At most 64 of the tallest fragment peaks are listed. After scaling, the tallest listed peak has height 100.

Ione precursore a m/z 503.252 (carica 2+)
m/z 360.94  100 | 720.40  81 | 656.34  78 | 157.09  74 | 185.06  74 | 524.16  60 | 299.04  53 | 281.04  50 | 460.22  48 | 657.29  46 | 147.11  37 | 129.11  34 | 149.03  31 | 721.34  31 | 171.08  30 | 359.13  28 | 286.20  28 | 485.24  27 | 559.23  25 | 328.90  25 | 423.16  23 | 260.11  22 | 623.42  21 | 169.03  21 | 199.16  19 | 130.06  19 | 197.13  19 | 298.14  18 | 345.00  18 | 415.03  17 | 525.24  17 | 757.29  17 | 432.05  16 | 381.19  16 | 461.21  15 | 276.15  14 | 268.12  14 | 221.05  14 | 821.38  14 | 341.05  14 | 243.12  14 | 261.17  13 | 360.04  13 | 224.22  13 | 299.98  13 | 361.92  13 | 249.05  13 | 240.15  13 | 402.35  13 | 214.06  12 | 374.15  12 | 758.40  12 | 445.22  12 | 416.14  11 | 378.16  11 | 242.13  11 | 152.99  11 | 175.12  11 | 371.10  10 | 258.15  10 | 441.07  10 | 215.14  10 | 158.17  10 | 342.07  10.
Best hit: SPTPVTM[Oxidation]EK, 0.99
PTMs: oxidation on M7
Cleavages seen: 8 of 8
Source protein: Transmembrane protein 100 (Tmem100, Q569C0)
Position in protein: 15-23
Protein's organism: Rattus norvegicus
Precursor neutral mass: 1004.489 Da
Stretches of unproven order: none
Interpreted peaks: y(1)-H2O (129.11); y(1) (147.11); a(2) (157.09); b(2) (185.06); a(3) or y(2)-H2O (258.15); b(3)-H2O (268.12); y(2) (276.15); b(3) (286.20); y(6)++ (360.94); y(3) (423.16); y(8)++ (460.22); y(4) (524.16); y(4) 13C (525.24); y(5) (623.42); y(6) (720.40); y(6) 13C (721.34); y(7) (821.38)

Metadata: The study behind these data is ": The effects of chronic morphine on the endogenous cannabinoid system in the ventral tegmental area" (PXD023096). The specimen is from Rattus norvegicus. Conditions of this sample: strain: Sprague Dawley; material: ventral tegmental area tissue; extract: RIPA lysate, SDS-PAGE in-gel trypsin digest. The peptides were measured on Orbitrap Fusion Lumos. Fragment masses are of low resolution, good to about 0.5 m/z.